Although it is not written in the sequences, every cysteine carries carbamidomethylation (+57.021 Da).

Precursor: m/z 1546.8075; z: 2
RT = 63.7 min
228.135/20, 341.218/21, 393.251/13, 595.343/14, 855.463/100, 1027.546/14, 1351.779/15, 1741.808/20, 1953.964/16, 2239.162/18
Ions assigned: y3 +FVK (393.25), y5 +TT (595.34), y7 +PY (855.46), y16 (1741.81), y18 +LV (1953.96), b2 +NI (228.14), b3 +I (341.22), b12 (1351.78)
Proposed sequence: NIILEEGKEILVGDVGQTVDDPYTTFVK (prob. 90%)
Mods: none
Molecular formula: C139H222N32O47
Precursor mass error: +1.3 ppm
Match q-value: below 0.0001
Source protein: Cofilin-1 (Cfl1, P18760)
Species: Mus musculus
Neutral mass: 3091.600 Da
Stretches of unproven order: N1-I2, L4-I10, L11-V12, G13-D21, P22-Y23, F26-K28

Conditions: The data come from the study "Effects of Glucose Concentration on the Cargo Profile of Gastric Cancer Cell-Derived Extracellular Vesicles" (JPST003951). This one is from Mus musculus. Sample details: strain: GAN-KP gastric cancer cells; material: extracellular vesicles from conditioned medium. enzyme=trypsin. Data acquired on Q Exactive.